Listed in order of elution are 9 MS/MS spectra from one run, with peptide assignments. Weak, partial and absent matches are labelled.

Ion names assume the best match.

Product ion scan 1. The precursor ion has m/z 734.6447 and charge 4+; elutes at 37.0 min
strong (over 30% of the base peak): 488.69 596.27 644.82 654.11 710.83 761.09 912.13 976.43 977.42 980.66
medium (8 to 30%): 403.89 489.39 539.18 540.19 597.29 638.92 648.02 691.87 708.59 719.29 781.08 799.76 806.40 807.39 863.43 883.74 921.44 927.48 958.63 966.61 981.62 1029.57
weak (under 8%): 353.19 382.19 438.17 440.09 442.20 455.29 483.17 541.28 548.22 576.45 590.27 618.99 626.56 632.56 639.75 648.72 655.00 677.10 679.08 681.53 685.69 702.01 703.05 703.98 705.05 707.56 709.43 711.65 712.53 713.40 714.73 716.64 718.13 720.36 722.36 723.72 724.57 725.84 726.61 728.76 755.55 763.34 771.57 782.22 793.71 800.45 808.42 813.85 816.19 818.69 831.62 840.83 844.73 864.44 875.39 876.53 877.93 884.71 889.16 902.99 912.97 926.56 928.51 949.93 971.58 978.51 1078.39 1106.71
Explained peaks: 442.20: y(4); 539.18: y(5) +P; 596.27: y(6) +G; 806.40: y(8) +PI; 403.89: y(8)++; 863.43: y(9) +G; 976.43: y(10) +P[+15.9949]; 488.69: y(10)++; 708.59: y(15)++; 1029.57: y(19)++; 719.29: y(20)+++ +P; 483.17: b(3) +[+229.1629]-GPV; 761.09: b(12)++; 912.13: b(16)++; 980.66: b(17)++ +H; 654.11: b(17)+++; 691.87: b(18)+++ +P[+15.9949]; 710.83: b(19)+++ +G; 921.44: b(26)+++; 763.34: b(7)-H2O; 799.76: b(22)+++ or y(23)+++; 883.74: y(26)+++ or b(15)++; 597.29: y(6) isotope; 807.39: y(8) isotope; 864.44: y(9) isotope; 977.42: y(10) isotope
Leading candidate: [+229.1629]-GPVGPSGPP[+15.9949]GK[+229.1629]DGTSGHP[+15.9949]GPIGPP[+15.9949]GPR - moderate
Precursor neutral mass: 2934.550 Da

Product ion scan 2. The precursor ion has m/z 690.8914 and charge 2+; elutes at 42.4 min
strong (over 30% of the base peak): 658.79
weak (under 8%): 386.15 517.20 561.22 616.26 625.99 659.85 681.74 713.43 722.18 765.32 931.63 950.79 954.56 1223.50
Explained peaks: 561.22: y(3) +GQK[+229.1629]; 386.15: b(2) +[+229.1629]-GV; 517.20: b(3) +M; 616.26: b(4) +V
Leading candidate: [+229.1629]-GVMVGM[+15.9949]GQK[+229.1629] - moderate
Precursor neutral mass: 1379.768 Da

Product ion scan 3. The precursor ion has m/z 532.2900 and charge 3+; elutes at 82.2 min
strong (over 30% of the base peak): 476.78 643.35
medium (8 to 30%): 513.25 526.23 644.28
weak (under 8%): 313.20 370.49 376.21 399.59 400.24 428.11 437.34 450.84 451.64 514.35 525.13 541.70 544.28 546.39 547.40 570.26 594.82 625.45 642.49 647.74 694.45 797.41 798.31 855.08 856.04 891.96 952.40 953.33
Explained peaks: 513.25: y(5); 570.26: y(6) +G; 798.31: y(8) +PM; 952.40: y(10) +PG; 476.78: y(10)++; 544.28: b(4); 643.35: b(5) +V; 797.41: b(7) +PG; 541.70: b(10)++ +PMG; 526.23: y(11)++ or b(4)-H2O; 514.35: y(5) isotope; 644.28: b(5) isotope; 953.33: y(10) isotope
Leading candidate: [+229.1629]-GGISVPGPMGPSGPR - strong
Backbone bonds with an ion: 5 of 14
Precursor neutral mass: 1593.848 Da

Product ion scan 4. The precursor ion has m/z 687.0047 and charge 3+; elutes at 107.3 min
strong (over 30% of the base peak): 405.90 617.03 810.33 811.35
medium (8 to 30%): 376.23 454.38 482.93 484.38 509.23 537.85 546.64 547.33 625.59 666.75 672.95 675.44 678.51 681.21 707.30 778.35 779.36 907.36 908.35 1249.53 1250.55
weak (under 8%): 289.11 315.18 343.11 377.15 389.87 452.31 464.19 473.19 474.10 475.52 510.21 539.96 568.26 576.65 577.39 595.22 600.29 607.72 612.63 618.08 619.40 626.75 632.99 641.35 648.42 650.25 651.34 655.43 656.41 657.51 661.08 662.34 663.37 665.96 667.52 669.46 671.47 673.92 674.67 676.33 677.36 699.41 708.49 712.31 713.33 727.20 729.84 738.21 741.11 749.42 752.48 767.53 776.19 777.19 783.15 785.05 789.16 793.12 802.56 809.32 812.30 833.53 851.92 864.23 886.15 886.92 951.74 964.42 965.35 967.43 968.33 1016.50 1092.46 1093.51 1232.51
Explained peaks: 289.11: y(3) +GGR; 509.23: y(5) +GY; 713.33: y(7) +GF; 810.33: y(8) +P; 405.90: y(8)++; 967.43: y(9) +R[+0.9840]; 484.38: y(9)++; 464.19: b(2) +[+229.1629]-FS; 650.25: b(3) +W; 707.30: b(4) +G; 778.35: b(5) +A; 907.36: b(6) +E; 454.38: b(6)++; 964.42: b(7) +G; 482.93: b(7)++; 1092.46: b(8) +Q; 546.64: b(8)++; 1249.53: b(9) +R[+0.9840]; 625.59: b(9)++; 537.85: b(8)-H2O++; 681.21: parent-H2O+++; 510.21: y(5) isotope; 779.36: b(5) isotope; 811.35: y(8) isotope
Leading candidate: [+229.1629]-FSWGAEGQR[+0.9840]PGFGYGGR - strong
Backbone bonds with an ion: 11 of 16
Precursor neutral mass: 2057.992 Da

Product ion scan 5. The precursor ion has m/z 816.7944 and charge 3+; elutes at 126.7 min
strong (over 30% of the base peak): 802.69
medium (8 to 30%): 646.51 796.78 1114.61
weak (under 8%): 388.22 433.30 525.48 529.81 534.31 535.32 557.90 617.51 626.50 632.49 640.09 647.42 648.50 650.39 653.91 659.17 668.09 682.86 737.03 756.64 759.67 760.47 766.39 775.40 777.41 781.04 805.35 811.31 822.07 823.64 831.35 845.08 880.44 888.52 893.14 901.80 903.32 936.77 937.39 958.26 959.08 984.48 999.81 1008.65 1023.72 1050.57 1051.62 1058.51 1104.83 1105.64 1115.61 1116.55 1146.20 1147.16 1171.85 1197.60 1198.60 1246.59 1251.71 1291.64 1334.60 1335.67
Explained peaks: 433.30: y(2) +GK[+229.1629]; 534.31: y(3) +T; 760.47: y(5) +LI; 1114.61: y(8) +PEQ; 557.90: y(8)++; 1251.71: y(9) +H; 626.50: y(9)++; 1197.60: b(8); 668.09: b(9)++ +H; 781.04: b(11)++ +PE; 958.26: b(14)++ +QLI; 617.51: y(9)-H2O++; 535.32: y(3) isotope; 1115.61: y(8) isotope; 1198.60: b(8) isotope
Leading candidate: [+229.1629]-TGTYRQ[+0.9840]LFHPEQLITGK[+229.1629] - moderate; [+229.1629]-TGTYR[+0.9840]QLFHPEQLITGK[+229.1629] - very weak
Precursor neutral mass: 2447.361 Da

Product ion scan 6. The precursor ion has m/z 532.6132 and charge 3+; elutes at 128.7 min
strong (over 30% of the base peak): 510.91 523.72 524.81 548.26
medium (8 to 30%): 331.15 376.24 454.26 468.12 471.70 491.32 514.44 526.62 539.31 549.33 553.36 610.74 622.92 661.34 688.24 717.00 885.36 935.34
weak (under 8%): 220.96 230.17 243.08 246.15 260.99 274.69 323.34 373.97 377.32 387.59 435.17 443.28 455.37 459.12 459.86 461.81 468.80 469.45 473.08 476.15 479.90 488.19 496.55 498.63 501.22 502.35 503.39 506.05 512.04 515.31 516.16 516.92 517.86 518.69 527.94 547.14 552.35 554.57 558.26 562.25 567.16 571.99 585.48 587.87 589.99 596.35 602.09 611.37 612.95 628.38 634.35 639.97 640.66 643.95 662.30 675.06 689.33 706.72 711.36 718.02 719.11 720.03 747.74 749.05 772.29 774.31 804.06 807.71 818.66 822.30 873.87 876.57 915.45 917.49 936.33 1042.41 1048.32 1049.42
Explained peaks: 376.24: y(1) +K[+229.1629]; 491.32: y(2) +D; 548.26: y(3) +G; 661.34: y(4) +L; 331.15: y(4)++; 622.92: y(8)++; 688.24: y(9)++ +M; 717.00: y(10)++ +G; 220.96: b(2) +YG; 822.30: b(6); 935.34: b(7) +L; 468.12: b(7)++; 524.81: b(8)++ +L; 553.36: b(9)++ +G; 610.74: b(10)++ +D; 526.62: parent-H2O+++; 377.32: y(1) isotope; 549.33: y(3) isotope; 662.30: y(4) isotope; 936.33: b(7) isotope
Leading candidate: YGMWHFLLGDK[+229.1629] - very strong
Backbone bonds with an ion: 8 of 10
Precursor neutral mass: 1594.818 Da

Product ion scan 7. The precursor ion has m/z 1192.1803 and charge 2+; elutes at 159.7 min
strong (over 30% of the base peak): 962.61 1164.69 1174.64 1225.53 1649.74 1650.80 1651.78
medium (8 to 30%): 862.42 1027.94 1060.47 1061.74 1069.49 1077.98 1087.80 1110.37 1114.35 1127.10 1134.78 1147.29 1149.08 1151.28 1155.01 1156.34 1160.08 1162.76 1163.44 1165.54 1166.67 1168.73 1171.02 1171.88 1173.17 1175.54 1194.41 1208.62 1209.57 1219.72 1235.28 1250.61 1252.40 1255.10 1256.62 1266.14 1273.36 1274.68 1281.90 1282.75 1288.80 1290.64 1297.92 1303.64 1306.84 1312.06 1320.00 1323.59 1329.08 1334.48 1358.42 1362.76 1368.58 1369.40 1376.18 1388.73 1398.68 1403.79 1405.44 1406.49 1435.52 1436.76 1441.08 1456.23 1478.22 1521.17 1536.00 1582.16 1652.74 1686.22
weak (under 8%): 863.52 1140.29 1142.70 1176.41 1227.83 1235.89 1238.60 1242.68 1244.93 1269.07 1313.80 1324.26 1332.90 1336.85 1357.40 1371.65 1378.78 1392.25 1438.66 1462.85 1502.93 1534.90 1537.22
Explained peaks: 862.42: y(6); 1060.47: y(8) +PT; 1174.64: y(9) +N; 1388.73: y(11) +VD; 1208.62: b(10); 1371.65: y(11)-NH3; 1502.93: b(13)-H2O; 1175.54: y(9) isotope; 1209.57: b(10) isotope
Leading candidate: [+229.1629]-VPSPSALLVDNPTPFGNAK[+229.1629] via the M+1 peak - very weak
Precursor neutral mass: 2382.346 Da (M+1 peak)

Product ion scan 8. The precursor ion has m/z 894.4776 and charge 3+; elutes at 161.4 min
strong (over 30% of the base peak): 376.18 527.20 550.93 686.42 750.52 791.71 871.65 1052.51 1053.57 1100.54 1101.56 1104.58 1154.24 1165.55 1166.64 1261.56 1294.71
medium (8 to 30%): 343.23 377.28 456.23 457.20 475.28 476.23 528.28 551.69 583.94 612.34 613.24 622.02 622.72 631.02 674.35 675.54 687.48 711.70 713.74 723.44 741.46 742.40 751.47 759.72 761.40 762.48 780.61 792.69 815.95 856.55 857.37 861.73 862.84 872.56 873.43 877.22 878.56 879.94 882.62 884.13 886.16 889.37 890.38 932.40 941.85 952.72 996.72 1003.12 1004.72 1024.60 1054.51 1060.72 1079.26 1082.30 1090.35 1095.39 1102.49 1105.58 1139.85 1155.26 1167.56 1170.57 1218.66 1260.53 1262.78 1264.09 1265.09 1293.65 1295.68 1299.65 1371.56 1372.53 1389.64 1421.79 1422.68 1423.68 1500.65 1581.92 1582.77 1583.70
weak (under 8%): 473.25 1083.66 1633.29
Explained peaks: 376.18: y(1) +K[+229.1629]; 475.28: y(2) +V; 612.34: y(3) +H; 741.46: y(4) +E; 1100.54: y(7) +PFD; 550.93: y(7)++; 1260.53: y(8) +C[+57.0215]; 1004.72: y(14)++; 343.23: b(1) +[+229.1629]-L; 456.23: b(2) +I; 527.20: b(3) +A; 674.35: b(4) +F; 761.40: b(5) +S; 889.37: b(6) +Q; 1052.51: b(7) +Y; 1165.55: b(8) +L; 1293.65: b(9) +Q; 1421.79: b(10) +Q; 791.71: b(11)++ +C[+57.0215]; 1083.66: y(7)-NH3; 1371.56: y(9)-NH3; 377.28: y(1) isotope; 476.23: y(2) isotope; 528.28: b(3) isotope; 675.54: b(4) isotope; 742.40: y(4) isotope; 890.38: b(6) isotope; 1053.57: b(7) isotope; 1101.56: y(7) isotope
Leading candidate: [+229.1629]-LIAFSQYLQQC[+57.0215]PFDEHVK[+229.1629] - very strong
Backbone bonds with an ion: 15 of 17
Precursor neutral mass: 2680.411 Da

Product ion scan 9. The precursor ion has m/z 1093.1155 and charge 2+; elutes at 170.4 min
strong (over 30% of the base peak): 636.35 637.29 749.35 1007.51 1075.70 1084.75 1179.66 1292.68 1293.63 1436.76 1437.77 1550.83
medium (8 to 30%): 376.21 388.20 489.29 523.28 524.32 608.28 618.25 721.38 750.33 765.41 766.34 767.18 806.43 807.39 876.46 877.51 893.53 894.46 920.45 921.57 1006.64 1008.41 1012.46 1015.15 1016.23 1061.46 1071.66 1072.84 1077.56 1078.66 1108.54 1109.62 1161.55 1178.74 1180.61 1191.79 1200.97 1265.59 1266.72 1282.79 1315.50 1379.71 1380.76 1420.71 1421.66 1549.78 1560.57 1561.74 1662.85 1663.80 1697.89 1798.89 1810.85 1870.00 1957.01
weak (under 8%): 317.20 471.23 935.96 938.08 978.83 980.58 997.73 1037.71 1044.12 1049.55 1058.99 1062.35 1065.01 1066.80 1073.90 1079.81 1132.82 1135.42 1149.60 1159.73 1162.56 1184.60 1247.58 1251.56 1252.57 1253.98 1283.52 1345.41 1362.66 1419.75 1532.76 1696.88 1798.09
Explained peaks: 376.21: y(1) +K[+229.1629]; 523.28: y(2) +F; 765.41: y(4) +EL; 893.53: y(5) +Q; 1006.64: y(6) +I; 1077.56: y(7) +A; 1178.74: y(8) +T; 1265.59: y(9) +S; 1379.71: y(10) +N; 1436.76: y(11) +G; 1696.88: y(13) +FI; 1798.09: y(14) +T; 317.20: b(1) +[+229.1629]-S; 388.20: b(2) +A; 489.29: b(3) +T; 749.35: b(5) +FI; 806.43: b(6) +G; 920.45: b(7) +N; 1007.51: b(8) +S; 1108.54: b(9) +T; 1179.66: b(10) +A; 1292.68: b(11) +I; 1420.71: b(12) +Q; 1662.85: b(14) +EL; 876.46: y(5)-NH3; 1247.58: y(9)-H2O; 1362.66: y(10)-NH3; 1419.75: y(11)-NH3; 471.23: b(3)-H2O; 618.25: b(4)-H2O; 1161.55: b(10)-H2O; 608.28: a(4); 721.38: a(5); 636.35: y(3) or b(4); 1549.78: b(13) or y(12); 524.32: y(2) isotope; 750.33: b(5) isotope; 1008.41: b(8) isotope; 1078.66: y(7) isotope; 1109.62: b(9) isotope; 1180.61: b(10) isotope; 1266.72: y(9) isotope
Leading candidate: [+229.1629]-SATFIGNSTAIQELFK[+229.1629] - very strong
Backbone bonds with an ion: 13 of 15
Precursor neutral mass: 2184.216 Da

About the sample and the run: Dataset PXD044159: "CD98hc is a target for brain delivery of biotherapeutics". The sample was sourced from Homo sapiens. The digest was prepared with trypsin. These are CID spectra acquired on Orbitrap Fusion. Expect fragment mass errors of up to 0.5 m/z.